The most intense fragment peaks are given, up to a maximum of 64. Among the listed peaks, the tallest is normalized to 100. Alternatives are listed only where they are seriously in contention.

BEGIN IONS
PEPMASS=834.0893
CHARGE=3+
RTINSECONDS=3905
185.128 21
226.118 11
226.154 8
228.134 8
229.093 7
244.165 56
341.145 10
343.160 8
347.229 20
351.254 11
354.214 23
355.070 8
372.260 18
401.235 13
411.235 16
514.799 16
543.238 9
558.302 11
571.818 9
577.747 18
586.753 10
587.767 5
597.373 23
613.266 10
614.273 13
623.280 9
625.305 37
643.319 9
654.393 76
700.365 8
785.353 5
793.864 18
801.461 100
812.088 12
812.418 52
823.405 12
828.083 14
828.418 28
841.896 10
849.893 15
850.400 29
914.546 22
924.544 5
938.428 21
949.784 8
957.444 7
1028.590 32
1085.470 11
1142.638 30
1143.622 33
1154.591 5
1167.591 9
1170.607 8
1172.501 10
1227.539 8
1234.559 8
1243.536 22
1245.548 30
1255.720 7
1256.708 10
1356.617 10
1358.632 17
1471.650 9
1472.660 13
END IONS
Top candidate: Q(deam)TQQRPTDMSALNNLFGPQKPK - likely or QTQQ(deam)RPTDMSALNNLFGPQKPK - unlikely or QTQ(deam)QRPTDMSALNNLFGPQKPK - unlikely
Source protein: SCY1-like protein 2 (SCYL2, Q6P3W7); Precursor neutral mass: 2499.246 Da
Identified fragments (first sequence): y2 at 244.165; y3 at 372.260; y5 at 597.373; y6 at 654.393; y7 at 801.461; y7^2 at 401.235; y8 at 914.546; y9 at 1028.590; y9^2 at 514.799; y10 at 1142.638; y10^2 at 571.818; y11 at 1255.720; b5 at 643.319; b10^2 at 587.767; b11 at 1245.548; b11^2 at 623.280; b12 at 1358.632; b13 at 1472.660; b14^2 at 793.864; b15^2 at 850.400; y2-H2O at 226.154; b3-H2O at 341.145; b5-H2O at 625.305; b7-H2O at 823.405; b8-H2O at 938.428; b11-H2O at 1227.539; b11-H2O^2 at 614.273; b14-NH3^2 at 785.353; b15-NH3^2 at 841.896; parent-H2O^3 at 828.083; parent-NH3^3 at 828.418; int AL at 185.128; int PQ at 226.118; int LN at 228.134; int NN at 229.093; int PQK at 354.214; int GPQK at 411.235

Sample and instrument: This sample is of Homo sapiens origin. The sample: strain: A549; material: cells; treatment: TNF-alpha; extract: FLAG-TNF receptor complex pull-down, in-gel digestion; method: SILAC labelling; fraction: 3. The digest was prepared with trypsin. Precursor fragmentation: HCD.